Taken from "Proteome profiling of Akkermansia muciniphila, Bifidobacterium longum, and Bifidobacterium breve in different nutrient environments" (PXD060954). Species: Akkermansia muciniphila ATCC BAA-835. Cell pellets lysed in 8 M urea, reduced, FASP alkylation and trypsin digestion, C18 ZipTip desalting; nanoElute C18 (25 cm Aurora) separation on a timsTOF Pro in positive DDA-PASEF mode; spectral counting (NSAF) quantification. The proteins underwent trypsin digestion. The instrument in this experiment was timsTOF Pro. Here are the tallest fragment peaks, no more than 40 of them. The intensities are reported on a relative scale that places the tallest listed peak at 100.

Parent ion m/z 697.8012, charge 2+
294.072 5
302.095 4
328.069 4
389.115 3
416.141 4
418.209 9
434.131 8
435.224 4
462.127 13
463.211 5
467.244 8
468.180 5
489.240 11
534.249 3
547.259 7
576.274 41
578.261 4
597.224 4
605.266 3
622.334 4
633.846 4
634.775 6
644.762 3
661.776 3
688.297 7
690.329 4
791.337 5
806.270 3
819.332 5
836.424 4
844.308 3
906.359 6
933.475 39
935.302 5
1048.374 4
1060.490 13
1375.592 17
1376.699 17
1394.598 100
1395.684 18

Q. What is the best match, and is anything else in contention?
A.
  N(deam)ADC(cam)PFISAEGGR, 0.95

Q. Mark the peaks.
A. b3+ (302.10); y4+ (418.21); a4+ (434.13); b4+ (462.13); y9++ (467.24); y5+ (489.24); y10++ (547.26); y6+ (576.27); a7+ (791.34); b7+ (819.33); y8+ (836.42); b8+ (906.36); y9+ (933.48); p+ (1394.60)

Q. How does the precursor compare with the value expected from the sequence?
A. From the calculated m/z, 697.8039, an error of -3.9 ppm follows.

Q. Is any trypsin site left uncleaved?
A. The peptide contains none.

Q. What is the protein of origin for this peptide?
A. Peptidase M16 domain protein (Amuc_0576, B2UPD6), residues 304 to 316.

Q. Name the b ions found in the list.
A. b3, b4, b7 and b8.